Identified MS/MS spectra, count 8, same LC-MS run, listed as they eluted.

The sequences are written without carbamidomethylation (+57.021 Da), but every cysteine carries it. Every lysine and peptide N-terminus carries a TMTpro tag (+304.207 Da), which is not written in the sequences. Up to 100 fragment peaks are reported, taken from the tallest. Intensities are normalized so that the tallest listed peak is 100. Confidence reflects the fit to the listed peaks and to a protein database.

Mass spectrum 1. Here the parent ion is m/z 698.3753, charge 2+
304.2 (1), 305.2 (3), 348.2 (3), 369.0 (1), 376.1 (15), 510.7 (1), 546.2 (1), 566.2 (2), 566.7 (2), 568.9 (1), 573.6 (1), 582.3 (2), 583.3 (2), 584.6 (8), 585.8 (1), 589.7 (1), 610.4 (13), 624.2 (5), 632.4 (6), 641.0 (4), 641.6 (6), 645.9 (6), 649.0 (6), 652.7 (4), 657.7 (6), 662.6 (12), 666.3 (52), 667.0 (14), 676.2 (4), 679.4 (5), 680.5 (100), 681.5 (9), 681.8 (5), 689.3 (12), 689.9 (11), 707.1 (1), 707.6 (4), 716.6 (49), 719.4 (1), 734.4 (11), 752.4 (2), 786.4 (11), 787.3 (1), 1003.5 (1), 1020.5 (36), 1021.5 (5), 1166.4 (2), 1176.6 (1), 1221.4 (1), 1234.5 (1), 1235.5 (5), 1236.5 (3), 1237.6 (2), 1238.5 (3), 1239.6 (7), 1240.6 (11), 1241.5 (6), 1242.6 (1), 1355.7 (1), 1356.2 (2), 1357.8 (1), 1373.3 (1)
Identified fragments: 786.4 is y8, 1020.5 is y10 +PH, 376.1 is b1 +A, 610.4 is b3 +PH, 348.2 is a1, 582.3 is a3, 679.4 is a4, 787.3 is y8 isotope, 1021.5 is y10 isotope
Peptide: APHPTQGGGNR 0.90

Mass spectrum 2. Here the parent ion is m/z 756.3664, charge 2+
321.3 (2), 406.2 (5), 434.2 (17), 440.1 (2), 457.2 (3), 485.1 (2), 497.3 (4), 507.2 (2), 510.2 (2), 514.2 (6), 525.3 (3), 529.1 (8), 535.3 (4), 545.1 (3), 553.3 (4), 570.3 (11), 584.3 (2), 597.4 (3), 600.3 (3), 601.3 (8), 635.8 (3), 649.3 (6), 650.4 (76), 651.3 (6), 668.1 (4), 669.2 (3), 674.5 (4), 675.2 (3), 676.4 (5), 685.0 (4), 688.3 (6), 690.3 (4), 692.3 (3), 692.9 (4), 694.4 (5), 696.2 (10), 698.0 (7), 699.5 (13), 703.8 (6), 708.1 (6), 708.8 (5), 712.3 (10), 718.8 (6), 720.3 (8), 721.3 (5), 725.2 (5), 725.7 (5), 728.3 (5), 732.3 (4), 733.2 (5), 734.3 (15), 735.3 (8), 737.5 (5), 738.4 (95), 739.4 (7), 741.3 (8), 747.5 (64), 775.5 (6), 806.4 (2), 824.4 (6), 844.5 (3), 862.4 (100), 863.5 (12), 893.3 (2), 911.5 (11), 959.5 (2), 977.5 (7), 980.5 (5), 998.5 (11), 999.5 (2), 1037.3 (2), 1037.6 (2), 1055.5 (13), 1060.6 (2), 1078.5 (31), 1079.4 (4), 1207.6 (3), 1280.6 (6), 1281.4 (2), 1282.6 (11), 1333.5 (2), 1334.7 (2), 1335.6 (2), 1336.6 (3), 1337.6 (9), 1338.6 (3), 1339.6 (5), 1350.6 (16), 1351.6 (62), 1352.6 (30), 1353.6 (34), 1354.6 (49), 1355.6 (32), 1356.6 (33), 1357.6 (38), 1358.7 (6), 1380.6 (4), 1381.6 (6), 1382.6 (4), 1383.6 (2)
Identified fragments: 457.2 is y4, 514.2 is y5 +G, 601.3 is y6 +S, 688.3 is y7 +S, 775.5 is y8 +S, 862.4 is y9 +S, 977.5 is y10 +D, 1078.5 is y11 +T, 434.2 is b1 +E, 535.3 is b2 +T, 650.4 is b3 +D, 737.5 is b4 +S, 824.4 is b5 +S, 911.5 is b6 +S, 998.5 is b7 +S, 1055.5 is b8 +G, 1280.6 is b10 +PQ, 1337.6 is b11 +G, 497.3 is y5-NH3, 584.3 is y6-NH3, 844.5 is y9-H2O, 959.5 is y10-H2O, 1060.6 is y11-H2O, 720.3 is b4-NH3, 806.4 is b5-H2O, 893.3 is b6-H2O, 980.5 is b7-H2O, 1037.6 is b8-H2O, 747.5 is parent-H2O++, 651.3 is b3 isotope, 721.3 is b4-NH3 isotope, 863.5 is y9 isotope, 999.5 is b7 isotope, 1079.4 is y11 isotope, 1281.4 is b10 isotope, 1338.6 is b11 isotope
Peptide: ETDSSSSGPQGR 0.99

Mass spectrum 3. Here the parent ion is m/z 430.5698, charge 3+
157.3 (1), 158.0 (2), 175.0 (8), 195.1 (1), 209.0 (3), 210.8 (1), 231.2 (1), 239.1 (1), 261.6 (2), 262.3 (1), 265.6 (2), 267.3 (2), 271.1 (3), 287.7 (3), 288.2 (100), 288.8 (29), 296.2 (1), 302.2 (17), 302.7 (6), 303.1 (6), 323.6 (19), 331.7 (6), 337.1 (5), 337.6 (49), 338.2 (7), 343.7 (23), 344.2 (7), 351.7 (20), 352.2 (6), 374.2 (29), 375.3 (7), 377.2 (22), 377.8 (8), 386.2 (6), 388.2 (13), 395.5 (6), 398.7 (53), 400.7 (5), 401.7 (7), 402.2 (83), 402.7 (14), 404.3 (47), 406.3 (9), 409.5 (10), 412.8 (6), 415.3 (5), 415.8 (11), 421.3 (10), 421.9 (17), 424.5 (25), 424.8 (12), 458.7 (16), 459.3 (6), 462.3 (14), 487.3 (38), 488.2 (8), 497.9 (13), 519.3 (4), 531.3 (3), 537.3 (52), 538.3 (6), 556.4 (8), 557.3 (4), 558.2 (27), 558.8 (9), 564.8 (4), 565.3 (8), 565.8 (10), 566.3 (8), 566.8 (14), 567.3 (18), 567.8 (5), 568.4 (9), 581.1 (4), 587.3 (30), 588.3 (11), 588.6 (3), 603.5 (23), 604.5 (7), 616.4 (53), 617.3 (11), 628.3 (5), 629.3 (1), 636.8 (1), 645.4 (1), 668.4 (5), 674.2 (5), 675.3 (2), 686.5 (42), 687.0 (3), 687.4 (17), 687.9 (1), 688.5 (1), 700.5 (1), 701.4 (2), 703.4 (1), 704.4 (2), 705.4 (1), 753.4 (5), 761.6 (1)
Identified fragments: 175.0 is y1 +R, 374.2 is y3 +AQ, 487.3 is y4 +L, 616.4 is y5 +E, 753.4 is y6 +H, 377.2 is y6++, 406.3 is b1 +T, 537.3 is b2 +M, 337.6 is b3++ +H, 402.2 is b4++ +E, 458.7 is b5++ +L, 558.2 is b7++ +AQ, 519.3 is b2-H2O, 424.8 is parent-H2O+++, 375.3 is y3 isotope, 488.2 is y4 isotope, 538.3 is b2 isotope, 617.3 is y5 isotope
Peptide: TMHELAQR 0.99

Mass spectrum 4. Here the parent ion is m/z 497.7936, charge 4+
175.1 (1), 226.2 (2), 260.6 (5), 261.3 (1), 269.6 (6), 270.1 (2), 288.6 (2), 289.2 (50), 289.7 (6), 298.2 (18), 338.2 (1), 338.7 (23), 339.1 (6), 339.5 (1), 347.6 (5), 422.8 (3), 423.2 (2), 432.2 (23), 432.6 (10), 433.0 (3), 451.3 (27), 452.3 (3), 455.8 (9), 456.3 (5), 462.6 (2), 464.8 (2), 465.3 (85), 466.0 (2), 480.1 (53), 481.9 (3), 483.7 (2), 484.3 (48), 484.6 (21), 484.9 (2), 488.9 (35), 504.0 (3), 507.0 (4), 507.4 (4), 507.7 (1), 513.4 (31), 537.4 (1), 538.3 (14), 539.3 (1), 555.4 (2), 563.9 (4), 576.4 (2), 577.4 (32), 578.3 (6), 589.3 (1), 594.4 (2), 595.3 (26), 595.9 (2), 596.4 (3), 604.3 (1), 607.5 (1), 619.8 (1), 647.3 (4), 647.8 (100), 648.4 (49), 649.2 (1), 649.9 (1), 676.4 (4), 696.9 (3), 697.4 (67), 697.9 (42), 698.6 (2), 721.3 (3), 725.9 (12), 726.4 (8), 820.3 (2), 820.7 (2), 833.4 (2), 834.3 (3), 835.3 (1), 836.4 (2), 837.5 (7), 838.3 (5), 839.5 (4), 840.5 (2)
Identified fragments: 451.3 is y1 +K, 538.3 is y2 +S, 595.3 is y3 +G, 298.2 is y3++, 563.9 is b8++, 647.8 is b10++ +PA, 432.6 is b10+++, 697.4 is b11++ +V, 465.3 is b11+++, 725.9 is b12++ +G, 484.3 is b12+++, 513.4 is b13+++ +S, 676.4 is y4-H2O, 452.3 is y1 isotope, 539.3 is y2 isotope
Peptide: ISRPHGSSPAVGSK 0.90

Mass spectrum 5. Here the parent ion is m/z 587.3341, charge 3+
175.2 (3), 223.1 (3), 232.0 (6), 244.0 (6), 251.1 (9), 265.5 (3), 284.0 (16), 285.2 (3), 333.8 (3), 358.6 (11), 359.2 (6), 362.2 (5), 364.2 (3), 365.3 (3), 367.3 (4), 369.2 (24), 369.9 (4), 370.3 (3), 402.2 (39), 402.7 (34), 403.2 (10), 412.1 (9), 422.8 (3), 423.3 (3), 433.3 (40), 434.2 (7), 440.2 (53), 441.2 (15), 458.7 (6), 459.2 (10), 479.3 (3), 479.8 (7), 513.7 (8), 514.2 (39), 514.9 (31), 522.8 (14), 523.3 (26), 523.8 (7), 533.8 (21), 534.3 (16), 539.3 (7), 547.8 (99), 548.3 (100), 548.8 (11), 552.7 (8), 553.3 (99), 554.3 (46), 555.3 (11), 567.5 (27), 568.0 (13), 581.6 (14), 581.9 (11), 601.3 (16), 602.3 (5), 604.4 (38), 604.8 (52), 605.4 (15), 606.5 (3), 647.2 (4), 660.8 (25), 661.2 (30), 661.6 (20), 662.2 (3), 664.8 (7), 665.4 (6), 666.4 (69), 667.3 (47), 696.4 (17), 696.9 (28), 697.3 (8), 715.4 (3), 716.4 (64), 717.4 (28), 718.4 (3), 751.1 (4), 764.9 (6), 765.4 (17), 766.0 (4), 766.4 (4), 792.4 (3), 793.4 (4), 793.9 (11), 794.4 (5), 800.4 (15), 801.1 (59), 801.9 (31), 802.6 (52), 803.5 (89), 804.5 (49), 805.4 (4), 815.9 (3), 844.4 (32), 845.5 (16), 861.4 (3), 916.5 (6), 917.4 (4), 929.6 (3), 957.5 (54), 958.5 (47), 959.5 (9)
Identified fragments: 175.2 is y1 +R, 369.2 is y3 +HG, 440.2 is y4 +A, 553.3 is y5 +I, 666.4 is y6 +L, 803.5 is y7 +H, 402.2 is y7++, 916.5 is y8 +L, 459.2 is y8++, 522.8 is y9++ +Q, 362.2 is b1 +G, 433.3 is b2 +A, 601.3 is b4 +PA, 716.4 is b5 +D, 844.4 is b6 +Q, 957.5 is b7 +L, 479.3 is b7++, 547.8 is b8++ +H, 604.8 is b9++ +L, 661.2 is b10++ +I, 696.9 is b11++ +A, 764.9 is b12++ +H, 793.9 is b13++ +G, 581.6 is parent-H2O+++, 434.2 is b2 isotope, 441.2 is y4 isotope, 554.3 is y5 isotope, 602.3 is b4 isotope, 717.4 is b5 isotope, 804.5 is y7 isotope, 845.5 is b6 isotope, 917.4 is y8 isotope
Peptide: GAPADQLHLIAHGR 0.99

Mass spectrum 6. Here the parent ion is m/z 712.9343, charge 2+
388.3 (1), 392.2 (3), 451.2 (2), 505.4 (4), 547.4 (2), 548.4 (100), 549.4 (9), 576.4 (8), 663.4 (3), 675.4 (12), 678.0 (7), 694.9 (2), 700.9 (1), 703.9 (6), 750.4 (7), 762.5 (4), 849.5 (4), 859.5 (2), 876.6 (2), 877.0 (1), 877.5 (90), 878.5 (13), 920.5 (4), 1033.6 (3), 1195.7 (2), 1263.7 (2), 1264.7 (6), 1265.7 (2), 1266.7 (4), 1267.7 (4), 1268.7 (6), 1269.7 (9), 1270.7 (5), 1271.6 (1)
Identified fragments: 663.4 is y3 +DPK, 750.4 is y4 +S, 920.5 is y6 +AV, 1033.6 is y7 +L, 392.2 is b1 +S, 505.4 is b2 +L, 576.4 is b3 +A, 675.4 is b4 +V, 762.5 is b5 +S, 877.5 is b6 +D, 859.5 is b6-H2O, 548.4 is y2 or a3, 703.9 is parent-H2O++, 878.5 is b6 isotope
Peptide: SLAVSDPK 0.99

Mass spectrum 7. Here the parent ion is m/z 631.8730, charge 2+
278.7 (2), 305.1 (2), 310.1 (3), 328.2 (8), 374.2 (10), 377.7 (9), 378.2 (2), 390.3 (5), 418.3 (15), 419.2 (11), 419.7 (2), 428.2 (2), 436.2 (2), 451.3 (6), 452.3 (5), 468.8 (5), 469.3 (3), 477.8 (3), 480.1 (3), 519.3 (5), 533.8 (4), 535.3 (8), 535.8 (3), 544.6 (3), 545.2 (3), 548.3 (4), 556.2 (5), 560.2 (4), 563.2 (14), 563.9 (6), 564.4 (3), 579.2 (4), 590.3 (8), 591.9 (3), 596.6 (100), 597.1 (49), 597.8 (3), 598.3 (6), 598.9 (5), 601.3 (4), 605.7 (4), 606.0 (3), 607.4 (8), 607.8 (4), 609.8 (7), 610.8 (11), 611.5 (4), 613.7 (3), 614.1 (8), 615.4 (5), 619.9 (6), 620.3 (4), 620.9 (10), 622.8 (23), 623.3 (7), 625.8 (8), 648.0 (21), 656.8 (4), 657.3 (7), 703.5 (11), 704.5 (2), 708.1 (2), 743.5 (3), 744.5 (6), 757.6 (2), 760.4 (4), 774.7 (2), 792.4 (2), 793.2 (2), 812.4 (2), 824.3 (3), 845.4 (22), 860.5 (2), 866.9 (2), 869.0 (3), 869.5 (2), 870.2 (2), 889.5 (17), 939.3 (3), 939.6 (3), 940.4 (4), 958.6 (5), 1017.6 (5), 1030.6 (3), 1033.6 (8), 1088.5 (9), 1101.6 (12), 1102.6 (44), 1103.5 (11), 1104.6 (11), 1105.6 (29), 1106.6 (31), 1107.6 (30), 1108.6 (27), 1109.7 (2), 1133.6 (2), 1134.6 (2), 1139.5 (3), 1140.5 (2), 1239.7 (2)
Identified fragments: 374.2 is y3 +QAR, 560.2 is y5 +GE, 845.4 is y8 +TAL, 418.3 is b1 +L, 519.3 is b2 +T, 590.3 is b3 +A, 703.5 is b4 +L, 760.4 is b5 +G, 889.5 is b6 +E, 1017.6 is b7 +Q, 1088.5 is b8 +A, 390.3 is a1, 622.8 is parent-H2O++, 704.5 is b4 isotope
Peptide: LTALGEQAR 0.90

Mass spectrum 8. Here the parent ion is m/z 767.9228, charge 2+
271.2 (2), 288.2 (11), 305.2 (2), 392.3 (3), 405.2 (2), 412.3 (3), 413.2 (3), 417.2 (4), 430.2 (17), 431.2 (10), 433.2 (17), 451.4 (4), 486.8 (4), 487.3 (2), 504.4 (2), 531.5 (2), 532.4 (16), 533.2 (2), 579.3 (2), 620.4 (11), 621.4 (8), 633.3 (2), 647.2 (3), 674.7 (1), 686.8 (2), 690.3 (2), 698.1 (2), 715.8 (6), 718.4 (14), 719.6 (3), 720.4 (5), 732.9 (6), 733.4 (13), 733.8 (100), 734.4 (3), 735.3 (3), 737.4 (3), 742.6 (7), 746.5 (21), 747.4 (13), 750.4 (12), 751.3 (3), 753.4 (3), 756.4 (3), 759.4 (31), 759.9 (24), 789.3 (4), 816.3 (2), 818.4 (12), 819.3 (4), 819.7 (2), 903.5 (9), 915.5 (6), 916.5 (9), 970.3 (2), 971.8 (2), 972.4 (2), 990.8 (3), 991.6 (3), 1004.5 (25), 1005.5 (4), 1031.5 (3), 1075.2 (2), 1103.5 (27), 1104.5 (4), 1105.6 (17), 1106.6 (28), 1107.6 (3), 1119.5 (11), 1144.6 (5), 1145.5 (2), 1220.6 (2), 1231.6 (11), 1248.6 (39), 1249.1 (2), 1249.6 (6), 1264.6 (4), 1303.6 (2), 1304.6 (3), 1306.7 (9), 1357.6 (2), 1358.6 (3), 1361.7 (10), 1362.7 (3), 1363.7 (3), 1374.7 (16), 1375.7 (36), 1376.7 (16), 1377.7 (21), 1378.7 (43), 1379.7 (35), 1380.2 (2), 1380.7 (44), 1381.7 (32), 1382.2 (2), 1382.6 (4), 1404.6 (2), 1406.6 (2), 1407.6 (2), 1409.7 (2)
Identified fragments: 430.2 is y4, 816.3 is y8, 915.5 is y9 +V, 392.3 is b1 +S, 620.4 is b3 +LD, 818.4 is b5 +VV, 1105.6 is b8 +TAD, 412.3 is y4-H2O, 487.3 is b2-H2O, 972.4 is b7-H2O, 1144.6 is b9-H2O, 759.4 is parent-H2O++, 759.9 is parent-NH3++, 819.3 is b5 isotope, 1145.5 is b9-H2O isotope
Peptide: SLDVVTADGTPR 0.90

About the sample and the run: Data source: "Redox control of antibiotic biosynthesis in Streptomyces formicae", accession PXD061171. Organism(s): Streptomyces formicae. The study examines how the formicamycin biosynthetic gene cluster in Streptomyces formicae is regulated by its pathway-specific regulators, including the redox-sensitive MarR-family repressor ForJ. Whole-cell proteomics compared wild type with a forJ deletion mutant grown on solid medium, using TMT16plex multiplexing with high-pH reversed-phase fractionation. Peptides were produced with trypsin as the protease. Setup: Orbitrap Eclipse, CID. Fragments were measured at unit resolution, so match them within 0.5 m/z.